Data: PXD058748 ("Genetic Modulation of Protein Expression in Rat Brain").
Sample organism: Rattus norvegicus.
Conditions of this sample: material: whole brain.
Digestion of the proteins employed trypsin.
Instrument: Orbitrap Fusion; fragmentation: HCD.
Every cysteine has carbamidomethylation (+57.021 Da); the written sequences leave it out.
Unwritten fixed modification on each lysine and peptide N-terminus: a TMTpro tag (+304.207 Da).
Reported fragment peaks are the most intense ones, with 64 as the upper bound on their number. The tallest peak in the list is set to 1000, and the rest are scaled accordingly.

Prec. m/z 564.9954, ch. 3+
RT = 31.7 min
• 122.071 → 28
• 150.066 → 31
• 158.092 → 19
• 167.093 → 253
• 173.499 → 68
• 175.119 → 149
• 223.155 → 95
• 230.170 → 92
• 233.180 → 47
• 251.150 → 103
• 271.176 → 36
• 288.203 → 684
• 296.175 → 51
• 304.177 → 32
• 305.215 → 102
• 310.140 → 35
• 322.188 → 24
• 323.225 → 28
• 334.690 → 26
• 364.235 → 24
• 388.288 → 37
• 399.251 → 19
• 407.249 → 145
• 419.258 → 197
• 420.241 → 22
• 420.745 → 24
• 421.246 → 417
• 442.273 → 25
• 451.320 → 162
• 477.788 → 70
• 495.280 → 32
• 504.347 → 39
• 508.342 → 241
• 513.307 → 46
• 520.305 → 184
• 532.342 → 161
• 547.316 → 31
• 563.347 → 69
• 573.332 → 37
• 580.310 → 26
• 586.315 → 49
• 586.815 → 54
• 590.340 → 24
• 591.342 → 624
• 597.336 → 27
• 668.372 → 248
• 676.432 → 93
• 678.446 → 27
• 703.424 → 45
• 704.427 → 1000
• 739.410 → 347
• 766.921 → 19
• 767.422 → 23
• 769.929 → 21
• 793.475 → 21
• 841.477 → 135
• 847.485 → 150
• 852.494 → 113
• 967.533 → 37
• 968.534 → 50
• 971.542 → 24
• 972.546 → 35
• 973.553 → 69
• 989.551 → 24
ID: NTALHLACGK
Posterior probability: 99%
Other contenders: none close
Modifications: only the fixed ones
Theoretical neutral mass: 1691.9638 Da
Mass error: +0.3 ppm
Matched intensity: 60%
Bonds covered: 9 of 9
Neutral mass: 1691.964 Da
Matched peaks:
b4 704.427
b3 591.342
b5 2+ 421.246
y4 739.410
y3 668.372
y2 508.342
b1 419.258
b2 520.305
y1 451.320
y5 852.494
internal LH 251.150
whole tag 305.215
internal LH-CO 223.155
a4 676.432
b6 2+ 477.788
a3 563.347
b7 2+ 513.307
b3-H2O 573.332
y6 2+ 495.280
y3 2+ 334.690
internal ALH 322.188
internal LHL 364.235
y6 989.551